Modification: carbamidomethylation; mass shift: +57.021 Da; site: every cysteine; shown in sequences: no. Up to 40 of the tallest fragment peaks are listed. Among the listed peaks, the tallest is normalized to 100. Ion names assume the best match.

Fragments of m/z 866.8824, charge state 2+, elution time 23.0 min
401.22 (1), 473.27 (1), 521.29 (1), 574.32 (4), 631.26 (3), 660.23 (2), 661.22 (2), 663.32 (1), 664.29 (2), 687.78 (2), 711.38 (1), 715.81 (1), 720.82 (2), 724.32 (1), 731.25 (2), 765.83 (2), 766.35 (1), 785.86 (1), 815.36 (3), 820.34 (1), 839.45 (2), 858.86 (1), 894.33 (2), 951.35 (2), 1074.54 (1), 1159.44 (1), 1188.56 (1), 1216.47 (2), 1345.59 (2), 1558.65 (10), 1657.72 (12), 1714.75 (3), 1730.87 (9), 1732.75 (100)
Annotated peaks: {"473.27": "y5", "574.32": "y6", "660.23": "b5", "663.32": "y13^2", "711.38": "y7", "715.81": "b13^2", "720.82": "y14^2", "731.25": "b6", "839.45": "y9", "894.33": "b7", "951.35": "b8", "1159.44": "b10", "1188.56": "y12", "1558.65": "b14", "1657.72": "b15", "1732.75": "prec"}
First choice: YEDHDAYGAHTLGQVG 0.99
PTMs: none; Cleavage: one end was not made by the enzyme; Order taken from the database: Y1-E2, L12-G13

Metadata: The specimen is from Caulobacter vibrioides NA1000. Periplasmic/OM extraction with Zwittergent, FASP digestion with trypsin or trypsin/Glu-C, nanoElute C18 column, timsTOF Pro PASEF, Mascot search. Peptides were generated by digestion with trypsin. Instrument of acquisition: timsTOF Pro.